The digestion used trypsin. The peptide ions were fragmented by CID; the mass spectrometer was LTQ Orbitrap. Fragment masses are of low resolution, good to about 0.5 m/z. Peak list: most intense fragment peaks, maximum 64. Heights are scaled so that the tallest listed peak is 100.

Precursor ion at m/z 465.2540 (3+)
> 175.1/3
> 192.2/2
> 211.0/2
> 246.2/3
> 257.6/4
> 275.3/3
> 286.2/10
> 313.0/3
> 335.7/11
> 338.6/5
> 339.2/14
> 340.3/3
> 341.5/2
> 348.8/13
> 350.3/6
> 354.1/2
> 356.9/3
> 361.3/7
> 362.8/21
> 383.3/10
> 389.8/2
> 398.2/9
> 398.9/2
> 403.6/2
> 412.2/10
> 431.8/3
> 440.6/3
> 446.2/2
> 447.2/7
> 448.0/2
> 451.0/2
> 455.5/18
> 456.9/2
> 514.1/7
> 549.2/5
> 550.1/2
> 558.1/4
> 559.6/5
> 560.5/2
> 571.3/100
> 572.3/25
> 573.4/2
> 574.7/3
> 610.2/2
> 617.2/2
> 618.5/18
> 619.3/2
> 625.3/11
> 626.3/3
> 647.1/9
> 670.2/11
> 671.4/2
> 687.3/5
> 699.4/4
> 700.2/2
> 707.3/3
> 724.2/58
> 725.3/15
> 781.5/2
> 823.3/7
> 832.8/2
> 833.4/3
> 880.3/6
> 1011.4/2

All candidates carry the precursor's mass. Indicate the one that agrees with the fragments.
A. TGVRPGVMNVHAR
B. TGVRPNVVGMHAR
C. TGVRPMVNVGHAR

(B)
b and y ions that find a matching peak: 10 for A, 23 for B and 10 for C.

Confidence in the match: 99%
Fragment matches: y1 (175.1) | y2 (246.2) | y5^2 (286.2) | b6^2 (313.0) | y6^2 (335.7) | b7^2 (362.8) | y3 (383.3) | b8^2 (412.2) | b9^2 (440.6) | y4 (514.1) | y5 (571.3) | y5 M+1 (572.3) | b11^2 (574.7) | y11^2 (618.5) | b6 (625.3) | b6 M+1 (626.3) | y12^2 (647.1) | y6 (670.2) | y6 M+1 (671.4) | b7 (724.2) | b7 M+1 (725.3) | b8 (823.3) | b9 (880.3) | b10 (1011.4)